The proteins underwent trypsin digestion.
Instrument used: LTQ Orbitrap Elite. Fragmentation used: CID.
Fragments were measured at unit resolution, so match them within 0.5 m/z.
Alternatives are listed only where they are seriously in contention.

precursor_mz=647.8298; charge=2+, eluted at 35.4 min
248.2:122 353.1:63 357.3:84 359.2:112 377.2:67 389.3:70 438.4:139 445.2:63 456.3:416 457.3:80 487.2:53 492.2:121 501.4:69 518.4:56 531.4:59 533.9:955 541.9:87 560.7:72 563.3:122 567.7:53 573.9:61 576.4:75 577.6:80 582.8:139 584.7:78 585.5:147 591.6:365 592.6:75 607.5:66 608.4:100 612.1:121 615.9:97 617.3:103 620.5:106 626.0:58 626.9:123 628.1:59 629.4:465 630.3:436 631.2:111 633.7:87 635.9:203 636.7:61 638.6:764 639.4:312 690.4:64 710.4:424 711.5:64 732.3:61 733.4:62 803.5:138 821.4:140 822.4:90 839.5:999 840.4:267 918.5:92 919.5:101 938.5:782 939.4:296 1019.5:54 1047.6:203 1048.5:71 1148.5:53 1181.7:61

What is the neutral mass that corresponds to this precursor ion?
Mass (neutral) 1293.645 Da, computed as (m/z − 1.00728) × 2.

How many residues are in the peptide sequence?
Length: 11 residues.

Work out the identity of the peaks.
839.5 y7; 533.9 y9++; 938.5 y8; 638.6 p-H2O++; 710.4 y6; 456.3 b4; 591.6 y10++; 939.4 y8 isotope; 840.4 y7 isotope; 1047.6 b9; 585.5 b5; 821.4 y7-H2O; 438.4 b4-H2O; 803.5 b7; 563.3 y5; 248.2 y2; 492.2 y4; 359.2 y3-H2O; 918.5 b8; 357.3 b3; 457.3 b4 isotope; 377.2 y3; 711.5 y6 isotope; 1181.7 y10; 732.3 b6; 1019.5 a9; 1148.5 b10

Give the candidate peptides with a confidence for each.
IDKVEFADETK, 0.99